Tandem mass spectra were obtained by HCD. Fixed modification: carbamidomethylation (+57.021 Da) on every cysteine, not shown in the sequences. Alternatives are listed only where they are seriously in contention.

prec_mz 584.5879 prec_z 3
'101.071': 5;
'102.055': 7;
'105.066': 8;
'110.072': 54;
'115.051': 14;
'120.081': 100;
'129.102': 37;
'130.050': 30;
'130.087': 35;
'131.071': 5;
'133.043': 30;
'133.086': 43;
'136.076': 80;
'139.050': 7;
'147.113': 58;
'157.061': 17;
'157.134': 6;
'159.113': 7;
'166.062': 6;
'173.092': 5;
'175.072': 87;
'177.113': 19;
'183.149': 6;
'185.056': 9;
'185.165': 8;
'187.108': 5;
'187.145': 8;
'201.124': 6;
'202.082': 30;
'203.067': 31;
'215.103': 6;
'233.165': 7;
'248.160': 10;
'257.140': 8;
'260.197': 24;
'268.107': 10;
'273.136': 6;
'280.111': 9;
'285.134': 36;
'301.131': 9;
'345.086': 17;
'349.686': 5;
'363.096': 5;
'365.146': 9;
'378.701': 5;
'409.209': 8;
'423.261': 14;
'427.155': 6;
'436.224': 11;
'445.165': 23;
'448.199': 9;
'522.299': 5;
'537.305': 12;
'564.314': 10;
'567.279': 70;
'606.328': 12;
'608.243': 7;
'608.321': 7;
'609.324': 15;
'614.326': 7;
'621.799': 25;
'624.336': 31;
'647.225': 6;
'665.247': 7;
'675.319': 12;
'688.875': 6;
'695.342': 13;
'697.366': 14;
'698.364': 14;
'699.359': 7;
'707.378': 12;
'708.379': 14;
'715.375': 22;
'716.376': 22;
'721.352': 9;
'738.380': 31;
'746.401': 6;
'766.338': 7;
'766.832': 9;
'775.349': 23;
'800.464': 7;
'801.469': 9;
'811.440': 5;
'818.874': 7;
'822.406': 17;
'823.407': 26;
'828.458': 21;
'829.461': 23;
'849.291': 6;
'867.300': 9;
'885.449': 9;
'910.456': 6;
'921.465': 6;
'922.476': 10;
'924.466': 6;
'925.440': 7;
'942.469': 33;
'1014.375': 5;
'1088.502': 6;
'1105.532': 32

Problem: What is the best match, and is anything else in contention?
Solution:
  DSCFHYGFNSNYLK	99%

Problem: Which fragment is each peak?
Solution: imm(H) = 110.072; imm(F) = 120.081; y1-H2O = 129.102; y1-NH3 = 130.087; imm(C(cam)) = 133.043; imm(Y) = 136.076; y1 = 147.113; a2 = 175.072; b2-H2O = 185.056; internal NS = 202.082; b2 = 203.067; internal FH-CO = 257.140; y2 = 260.197; internal HY-CO = 273.136; internal FH = 285.134; internal HY = 301.131; b3-H2O = 345.086; b3 = 363.096; internal SNY = 365.146; y3 = 423.261; internal CFH = 445.165; internal FHY = 448.199; y4 = 537.305; y5-H2O = 606.328; y10++ = 621.799; y5 = 624.336; b5 = 647.225; b11++ = 665.247; y6-NH3 = 721.352; y6 = 738.380; y12-H2O++ = 766.338; y12-NH3++ = 766.832; y12++ = 775.349; b7-H2O = 849.291; y7 = 885.449; y8-H2O = 924.466; y8-NH3 = 925.440; y8 = 942.469; b8 = 1014.375; y9-NH3 = 1088.502; y9 = 1105.532